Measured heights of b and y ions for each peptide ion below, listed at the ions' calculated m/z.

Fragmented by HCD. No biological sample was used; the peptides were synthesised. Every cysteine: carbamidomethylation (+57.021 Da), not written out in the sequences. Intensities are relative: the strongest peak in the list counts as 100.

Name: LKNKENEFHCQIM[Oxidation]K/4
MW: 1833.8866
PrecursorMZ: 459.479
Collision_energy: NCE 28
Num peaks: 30
147.113 17 y1
242.186 5 b2
243.141 2 b6^3+
294.148 11 y2
307.187 2 b5^2+
348.164 17 y5^2+
356.229 3 b3
380.865 6 b9^3+
407.232 11 y3
416.694 8 y6^2+
428.730 4 b7^2+
434.208 6 b10^3+
476.894 9 b11^3+
490.228 24 y7^2+
493.895 19 y11^3+
502.264 3 b8^2+
514.589 3 b12^3+
535.291 9 y4
554.749 6 y8^2+
570.793 8 b9^2+
574.608 100 y13^3+
611.771 11 y9^2+
650.809 3 b10^2+
676.292 11 y10^2+
695.321 21 y5
714.838 13 b11^2+
740.340 33 y11^2+
771.380 5 b12^2+
832.380 4 y6
1003.521 2 b8

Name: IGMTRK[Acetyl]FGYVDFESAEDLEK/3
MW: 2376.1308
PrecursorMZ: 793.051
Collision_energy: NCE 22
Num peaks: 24
147.113 21 y1
276.155 8 y2
504.266 9 y4
534.248 9 y9^2+
548.784 49 b9^2+
598.318 48 b10^2+
633.309 18 y5
641.296 5 y11^2+
655.832 79 b11^2+
704.346 36 y6
729.366 27 b12^2+
791.378 94 y7
837.403 8 b14^2+
876.476 8 b7
920.421 72 y8
933.497 10 b8
1038.500 8 y17^2+
1067.489 45 y9
1096.561 33 b9
1132.531 20 y19^2+
1182.516 100 y10
1195.629 19 b10
1281.584 21 y11
1310.656 8 b11

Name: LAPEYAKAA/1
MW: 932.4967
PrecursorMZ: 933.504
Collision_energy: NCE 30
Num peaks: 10
289.187 46 y3
360.224 34 y4
411.224 17 b4
523.287 22 y5
574.287 33 b5
645.324 51 b6
749.383 100 y7
773.419 16 b7
820.420 12 y8
844.456 69 b8

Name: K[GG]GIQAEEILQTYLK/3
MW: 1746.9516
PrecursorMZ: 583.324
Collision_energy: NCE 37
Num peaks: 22
147.113 32 y1
260.197 28 y2
271.158 6 b4^2+
300.167 15 b2
306.677 2 b5^2+
371.198 5 b6^2+
383.229 5 y6^2+
413.251 43 b3
423.260 34 y3
435.719 4 b7^2+
524.308 63 y4
541.309 39 b4
612.346 55 b5
652.366 66 y5
741.389 40 b6
765.451 100 y6
870.432 70 b7
878.535 30 y7
983.516 19 b8
1007.577 21 y8
1096.600 3 b9
1136.620 3 y9

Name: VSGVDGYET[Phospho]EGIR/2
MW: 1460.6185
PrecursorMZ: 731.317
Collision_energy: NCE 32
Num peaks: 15
175.119 34 y1
187.108 44 b2
244.129 70 b3
343.198 9 b4
345.224 47 y3
458.225 14 b5
474.267 42 y4
560.221 9 y9^2+
655.281 10 y5
784.324 23 y6
947.387 28 y7
1004.408 93 y8
1119.435 100 y9
1275.525 29 y11
1362.557 13 y12

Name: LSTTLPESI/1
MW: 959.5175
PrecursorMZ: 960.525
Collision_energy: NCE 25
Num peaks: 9
219.134 1 y2
403.219 10 b4
445.229 100 y4
516.303 13 b5
558.313 7 y5
659.361 1 y6
742.398 2 b7
760.409 2 y7
829.430 3 b8

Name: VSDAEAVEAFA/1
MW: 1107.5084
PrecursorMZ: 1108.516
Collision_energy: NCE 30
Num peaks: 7
302.135 8 b3
373.172 24 b4
502.214 20 b5
573.251 100 b6
672.320 19 b7
801.362 18 b8
872.400 16 b9